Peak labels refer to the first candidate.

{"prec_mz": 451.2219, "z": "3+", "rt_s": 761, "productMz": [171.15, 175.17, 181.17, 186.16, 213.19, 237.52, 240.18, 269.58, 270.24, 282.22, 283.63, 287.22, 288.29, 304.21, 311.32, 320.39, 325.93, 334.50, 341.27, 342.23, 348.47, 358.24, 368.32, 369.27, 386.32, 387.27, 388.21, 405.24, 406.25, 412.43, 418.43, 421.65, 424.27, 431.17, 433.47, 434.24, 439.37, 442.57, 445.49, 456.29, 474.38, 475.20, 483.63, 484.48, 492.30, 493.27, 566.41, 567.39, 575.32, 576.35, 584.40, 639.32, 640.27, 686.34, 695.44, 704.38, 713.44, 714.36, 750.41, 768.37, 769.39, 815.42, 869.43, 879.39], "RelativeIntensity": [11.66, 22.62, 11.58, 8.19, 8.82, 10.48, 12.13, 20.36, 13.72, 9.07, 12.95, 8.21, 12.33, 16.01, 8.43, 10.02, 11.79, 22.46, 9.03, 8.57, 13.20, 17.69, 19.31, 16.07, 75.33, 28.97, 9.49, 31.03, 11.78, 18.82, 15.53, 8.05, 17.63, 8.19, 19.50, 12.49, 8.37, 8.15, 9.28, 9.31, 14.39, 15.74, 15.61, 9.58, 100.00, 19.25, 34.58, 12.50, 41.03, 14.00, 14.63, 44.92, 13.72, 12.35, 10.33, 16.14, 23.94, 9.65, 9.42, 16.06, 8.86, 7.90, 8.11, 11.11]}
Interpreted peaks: 175.17 is y_1, 186.16 is b_2, 287.22 is b_3, 304.21 is y_2, 320.39 is y_5²⁺, 368.32 is b_4-H2O, 386.32 is b_4, 405.24 is y_3, 406.25 is y_3 iso1, 445.49 is precursor-H2O³⁺, 474.38 is b_9²⁺, 492.30 is y_4, 493.27 is y_4 iso1, 566.41 is b_6-H2O, 567.39 is b_6-H2O iso1, 584.40 is b_6, 639.32 is y_5, 640.27 is y_5 iso1, 695.44 is b_7-H2O, 713.44 is b_7, 714.36 is b_7 iso1, 768.37 is y_6, 769.39 is y_6 iso1, 869.43 is y_7
Likeliest peptide: KGTVPTEM[Oxidation]STER
Probability correct: 0.99
Not ruled out: none found
Modifications: oxidation on M8
Elemental formula: C54H94N16O22S
Theoretical neutral mass: 1350.6449 Da
Precursor mass error: -0.8 ppm
Matched intensity: 50%
Bond coverage: 10 of 11
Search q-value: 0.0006
Observed mass: 1350.644 Da
Order taken from the database: K1-G2

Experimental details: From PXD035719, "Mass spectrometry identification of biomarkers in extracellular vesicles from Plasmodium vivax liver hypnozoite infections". Proteins were cut into peptides with trypsin. Fragmentation: HCD; instrument: Orbitrap Fusion Lumos. Expect fragment mass errors of up to 0.5 m/z.